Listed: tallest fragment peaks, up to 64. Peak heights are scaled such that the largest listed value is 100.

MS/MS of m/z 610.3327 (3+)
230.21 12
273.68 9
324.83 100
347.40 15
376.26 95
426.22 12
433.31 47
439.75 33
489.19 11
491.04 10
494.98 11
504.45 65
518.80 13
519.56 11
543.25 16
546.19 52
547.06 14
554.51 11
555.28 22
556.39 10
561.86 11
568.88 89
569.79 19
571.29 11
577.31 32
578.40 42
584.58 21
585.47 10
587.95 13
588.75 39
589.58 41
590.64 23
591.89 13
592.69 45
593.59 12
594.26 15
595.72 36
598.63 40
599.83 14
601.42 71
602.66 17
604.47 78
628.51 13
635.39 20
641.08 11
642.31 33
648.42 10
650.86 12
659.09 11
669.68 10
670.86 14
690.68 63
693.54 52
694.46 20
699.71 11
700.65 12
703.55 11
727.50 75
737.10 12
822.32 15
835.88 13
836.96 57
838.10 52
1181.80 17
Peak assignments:
y_1+ +K(+229.16): 376.26
y_2+ +K(+42.01): 546.19
y_2++: 273.68
y_3+ +F: 693.54
y_3++: 347.40
y_4+ +E: 822.32
y_7+ +TEE: 1181.80
y_8+++ +D: 433.31
b_3+ +(+229.16)-RFD: 648.42
b_3++: 324.83
b_5++ +TE: 439.75
b_6++ +E: 504.45
b_7++ +E: 568.88
b_8++ +F: 642.31
b_9++ +K(+42.01): 727.50
prec-H2O+++: 604.47
y_2+ isotope: 547.06
y_3+ isotope: 694.46
Top candidate: (+229.16)-RFDTEEEFK(+42.01)K(+229.16), probability 99%
Molecular formula: C77[13C]8H131N17[15N]2O25
Matched intensity: 45%
Cleavages seen: 7 of 9
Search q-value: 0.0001
Protein match: Arginine--tRNA ligase, cytoplasmic (RARS1, P54136)
Protein positions: 279-288
Measured neutral mass: 1827.976 Da
Order not shown by the fragments: R1-F2, T4-E5

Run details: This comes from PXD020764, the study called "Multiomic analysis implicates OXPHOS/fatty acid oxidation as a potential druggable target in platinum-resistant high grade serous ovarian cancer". The sample was obtained from Homo sapiens. Digest: trypsin. Instrument and fragmentation method: Orbitrap Fusion, CID. Expect fragment mass errors of up to 0.5 m/z.